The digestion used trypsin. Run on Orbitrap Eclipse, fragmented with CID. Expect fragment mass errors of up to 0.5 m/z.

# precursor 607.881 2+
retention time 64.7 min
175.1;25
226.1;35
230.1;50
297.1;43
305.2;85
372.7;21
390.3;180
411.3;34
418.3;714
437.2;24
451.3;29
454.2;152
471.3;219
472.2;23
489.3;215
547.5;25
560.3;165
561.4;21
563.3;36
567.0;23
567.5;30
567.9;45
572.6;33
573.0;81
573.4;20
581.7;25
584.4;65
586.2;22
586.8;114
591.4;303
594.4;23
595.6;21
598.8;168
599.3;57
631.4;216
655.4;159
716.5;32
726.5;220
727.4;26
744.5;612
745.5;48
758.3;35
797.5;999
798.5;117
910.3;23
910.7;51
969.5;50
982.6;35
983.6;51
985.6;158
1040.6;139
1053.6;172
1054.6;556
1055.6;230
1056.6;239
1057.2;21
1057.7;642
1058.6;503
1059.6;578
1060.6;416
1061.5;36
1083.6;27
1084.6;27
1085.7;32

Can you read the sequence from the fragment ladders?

Precursor neutral mass is 1213.747 Da (m/z 607.881, charge state 2+).

Here is the y series, read from the C-terminus and starting from water plus a proton (19.018):
y1 175.1: +156.1 = R
y ion 471.3: +296.2 = a gap that this step does not resolve
y ion 584.4: +113.1 = L/I
y ion 655.4: +71.0 = A
y ion 797.5: +142.1 = tentatively A + A
From the final y ion to the full peptide (MH+): 417.3 = L/I with the terminal +304.21

Here is the b series, read from the N-terminus and starting from a proton (1.007):
b1 418.3: +417.3 = L/I with the terminal +304.21
b2 489.3: +71.0 = A
b3 560.3: +71.0 = A
b4 631.4: +71.1 = A
b5 744.5: +113.1 = L/I
b ion 969.5: +225.0 = a gap that could be P + Q
b ion 1040.6: +71.1 = A
Difference between MH+ less water and the last b ion: 156.1 = R

These steps get as far as (tmtpro)-LAAAL(225.0 Da)AR, leaving the gaps open. Any L could be I.

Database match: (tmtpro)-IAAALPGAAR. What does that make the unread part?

PGA weighs 225.111, for the gap of 225.0.
Whole peptide: calculated 1213.747 Da, measured 1213.747.

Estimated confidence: 0.99
Assigned peaks:
m/z 797.5: y9
m/z 418.3: b1
m/z 744.5: b5
m/z 726.5: y8 or b5-H2O
m/z 471.3: y5
m/z 631.4: b4
m/z 489.3: b2
m/z 390.3: a1
m/z 598.8: parent-H2O²⁺
m/z 560.3: b3
m/z 655.4: y7
m/z 454.2: y5-NH3
m/z 1040.6: b9
m/z 798.5: y9+i
m/z 584.4: y6
m/z 969.5: b8
m/z 745.5: b5+i
m/z 716.5: a5
m/z 175.1: y1
m/z 472.2: y5+i
m/z 561.4: b3+i